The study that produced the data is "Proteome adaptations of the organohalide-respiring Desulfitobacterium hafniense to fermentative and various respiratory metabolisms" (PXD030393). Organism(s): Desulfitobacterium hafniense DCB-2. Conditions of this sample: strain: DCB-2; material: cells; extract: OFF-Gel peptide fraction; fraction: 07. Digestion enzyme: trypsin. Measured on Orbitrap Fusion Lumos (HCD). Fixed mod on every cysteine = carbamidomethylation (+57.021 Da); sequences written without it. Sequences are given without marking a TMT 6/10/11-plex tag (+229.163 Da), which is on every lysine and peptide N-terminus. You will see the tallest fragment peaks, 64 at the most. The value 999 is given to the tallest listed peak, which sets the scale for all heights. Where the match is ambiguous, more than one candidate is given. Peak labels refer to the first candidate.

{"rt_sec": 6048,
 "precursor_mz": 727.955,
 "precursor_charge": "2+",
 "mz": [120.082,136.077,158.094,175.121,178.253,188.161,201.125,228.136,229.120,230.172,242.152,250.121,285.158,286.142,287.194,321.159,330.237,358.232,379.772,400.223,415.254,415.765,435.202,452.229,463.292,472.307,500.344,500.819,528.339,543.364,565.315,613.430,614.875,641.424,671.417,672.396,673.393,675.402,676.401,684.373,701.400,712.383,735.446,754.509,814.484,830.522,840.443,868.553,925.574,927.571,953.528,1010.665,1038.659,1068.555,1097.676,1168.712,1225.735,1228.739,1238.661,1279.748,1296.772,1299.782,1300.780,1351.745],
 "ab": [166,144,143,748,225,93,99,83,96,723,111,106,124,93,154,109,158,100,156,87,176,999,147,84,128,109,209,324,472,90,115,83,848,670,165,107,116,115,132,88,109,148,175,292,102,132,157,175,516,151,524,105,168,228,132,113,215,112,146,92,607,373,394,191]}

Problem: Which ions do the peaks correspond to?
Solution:
175.121  y1 +R
701.400  y6
814.484  y7 +I
927.571  y8 +L
1097.676  y10 +GL
1168.712  y11 +A
287.194  b1 +G
358.232  b2 +A
415.254  b3 +G
528.339  b4 +L
641.424  b5 +L
754.509  b6 +I
868.553  b7 +N
925.574  b8 +G
1038.659  b9 +I
158.094  y1-NH3
400.223  y3-NH3
684.373  y6-NH3
330.237  a2
500.344  a4
613.430  a5
1010.665  a9
242.152  int(AGL)
285.158  int(ING)
230.172  cleaved tag

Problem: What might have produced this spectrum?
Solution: GAGLLINGIIER [0.99]

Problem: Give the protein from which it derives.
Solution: ATP-dependent endonuclease of the OLD family-like protein (Dhaf_0640, B8FV59), residues 146 to 157.